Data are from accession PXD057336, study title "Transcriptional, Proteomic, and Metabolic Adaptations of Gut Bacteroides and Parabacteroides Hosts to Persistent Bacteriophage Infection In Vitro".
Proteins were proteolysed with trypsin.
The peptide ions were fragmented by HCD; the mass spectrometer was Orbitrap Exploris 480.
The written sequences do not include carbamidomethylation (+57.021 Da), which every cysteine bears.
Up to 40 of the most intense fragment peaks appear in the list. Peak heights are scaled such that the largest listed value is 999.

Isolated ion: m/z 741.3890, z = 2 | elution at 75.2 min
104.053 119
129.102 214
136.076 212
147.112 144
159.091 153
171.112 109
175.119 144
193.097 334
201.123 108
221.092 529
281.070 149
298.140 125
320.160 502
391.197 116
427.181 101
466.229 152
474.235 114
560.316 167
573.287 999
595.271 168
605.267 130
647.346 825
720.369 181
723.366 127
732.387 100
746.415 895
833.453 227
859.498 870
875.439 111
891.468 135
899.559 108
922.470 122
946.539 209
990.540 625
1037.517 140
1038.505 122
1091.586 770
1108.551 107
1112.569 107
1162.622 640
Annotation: 175.119 [y1]; 560.316 [y5]; 647.346 [y6]; 746.415 [y7]; 859.498 [y8]; 990.540 [y9]; 1091.586 [y10]; 1162.622 [y11]; 221.092 [b2]; 320.160 [b3]; 391.197 [b4]; 922.470 [b9]; 474.235 [b5-18]; 193.097 [a2]; 732.387 [precursor-18^2+]; 171.112 [int. VA]; 104.053 [immonium M]; 136.076 [immonium Y]
Call: GYVATMLVSNGTLR [very strong]
Molecular formula: C64H108N18O20S | Mass error: -5.0 ppm | Bond coverage: 9 of 13 | Protein match: Translation initiation factor IF-2 (infB, A0A415NFG4) | Measured neutral mass: 1480.763 Da | Residues whose order the peaks leave open: G1-Y2, N10-L13